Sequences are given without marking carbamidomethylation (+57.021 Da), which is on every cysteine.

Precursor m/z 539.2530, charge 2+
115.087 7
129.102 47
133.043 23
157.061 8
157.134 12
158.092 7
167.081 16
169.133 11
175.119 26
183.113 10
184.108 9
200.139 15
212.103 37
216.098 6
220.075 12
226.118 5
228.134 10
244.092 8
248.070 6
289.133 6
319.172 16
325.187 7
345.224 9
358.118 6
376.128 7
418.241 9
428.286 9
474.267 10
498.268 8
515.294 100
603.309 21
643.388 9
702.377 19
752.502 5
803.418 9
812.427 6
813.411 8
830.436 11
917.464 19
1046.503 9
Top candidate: CSQVEEAVR
Assignment confidence: very high, 99%
Molecular formula: C42H72N14O17S
Monoisotopic mass: 1076.4921 Da
Precursor mass error: -0.6 ppm
Share of listed intensity explained: 33%
Cleavages seen: 7 of 8
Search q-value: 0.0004
Precursor neutral mass: 1076.491 Da
Fragment assignments: {"y1": 175.119, "a1": 133.043, "y5": 603.309, "y6": 702.377, "y8": 917.464, "a2": 220.075, "y7": 830.436, "y4": 474.267, "y3": 345.224, "y7-17": 813.411, "b3": 376.128, "y1-17": 158.092, "b3-18": 358.118, "b2": 248.070, "y7-18": 812.427}

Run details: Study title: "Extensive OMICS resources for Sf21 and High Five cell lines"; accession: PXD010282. The study's record names Spodoptera frugiperda and Trichoplusia ni. Sample details: strain: Sf21; material: cells; extract: tryptic peptides, high pH reversed-phase prefractionated; method: MaxQuant Andromeda peak list, HCD FTMS. Cleaved with trypsin. Note that fragments of known charge are reported as if singly charged.